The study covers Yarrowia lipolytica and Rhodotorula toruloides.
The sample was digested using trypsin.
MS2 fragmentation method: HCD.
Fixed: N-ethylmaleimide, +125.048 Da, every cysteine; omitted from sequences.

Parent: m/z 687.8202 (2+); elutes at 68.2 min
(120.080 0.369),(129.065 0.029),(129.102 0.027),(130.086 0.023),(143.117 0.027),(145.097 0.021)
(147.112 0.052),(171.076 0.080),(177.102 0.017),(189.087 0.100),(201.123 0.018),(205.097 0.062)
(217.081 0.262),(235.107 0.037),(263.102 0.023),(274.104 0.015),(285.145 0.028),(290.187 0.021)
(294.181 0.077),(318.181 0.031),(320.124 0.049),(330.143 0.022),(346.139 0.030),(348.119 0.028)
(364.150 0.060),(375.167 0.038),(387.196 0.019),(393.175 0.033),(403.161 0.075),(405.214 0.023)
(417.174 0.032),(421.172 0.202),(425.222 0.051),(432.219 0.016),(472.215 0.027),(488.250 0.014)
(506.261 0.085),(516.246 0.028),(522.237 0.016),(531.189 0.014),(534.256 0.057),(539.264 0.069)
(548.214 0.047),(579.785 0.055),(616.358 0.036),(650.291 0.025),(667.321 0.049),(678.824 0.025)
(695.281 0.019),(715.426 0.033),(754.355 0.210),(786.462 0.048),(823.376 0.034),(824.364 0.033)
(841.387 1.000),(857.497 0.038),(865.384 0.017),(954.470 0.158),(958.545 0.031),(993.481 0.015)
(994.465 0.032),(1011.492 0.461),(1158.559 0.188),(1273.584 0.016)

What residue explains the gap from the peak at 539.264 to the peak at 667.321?
Spacing 128.057 -> glutamine (Q), residue mass 128.059.

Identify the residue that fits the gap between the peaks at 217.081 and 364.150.
The two peaks differ by 147.069; this matches phenylalanine (F), residue mass 147.068.

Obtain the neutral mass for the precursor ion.
1373.626 Da, the result of (m/z minus 1.00728) times 2.

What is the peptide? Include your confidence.
TDFGISSQNMFK
Confidence: 99%

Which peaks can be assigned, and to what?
[(120.080, "F immonium"), (129.102, "y1-H2O"), (130.086, "y1-NH3"), (147.112, "y1"), (177.102, "FG-CO internal"), (189.087, "a2"), (201.123, "IS internal"), (205.097, "FG internal"), (217.081, "b2"), (235.107, "DF-CO internal"), (263.102, "DF internal"), (294.181, "y2"), (318.181, "FGI internal"), (320.124, "DFG internal"), (330.143, "SQN internal"), (346.139, "b3-H2O"), (364.150, "b3"), (393.175, "a4"), (403.161, "b4-H2O"), (405.214, "FGIS internal"), (417.174, "SSQN internal"), (421.172, "b4"), (425.222, "y3"), (506.261, "a5"), (516.246, "b5-H2O"), (522.237, "y4-NH3"), (534.256, "b5"), (539.264, "y4"), (579.785, "y10++"), (650.291, "y5-NH3"), (667.321, "y5"), (754.355, "y6"), (823.376, "y7-H2O"), (824.364, "y7-NH3"), (841.387, "y7"), (954.470, "y8"), (993.481, "y9-H2O"), (994.465, "y9-NH3"), (1011.492, "y9"), (1158.559, "y10"), (1273.584, "y11")]

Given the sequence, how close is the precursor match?
Since the calculated m/z is 687.8216, the error works out to -2.0 ppm.

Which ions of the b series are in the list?
b2, b3, b4 and b5.

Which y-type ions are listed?
y1, y2, y3, y4, y5, y6, y7, y8, y9, y10 and y11.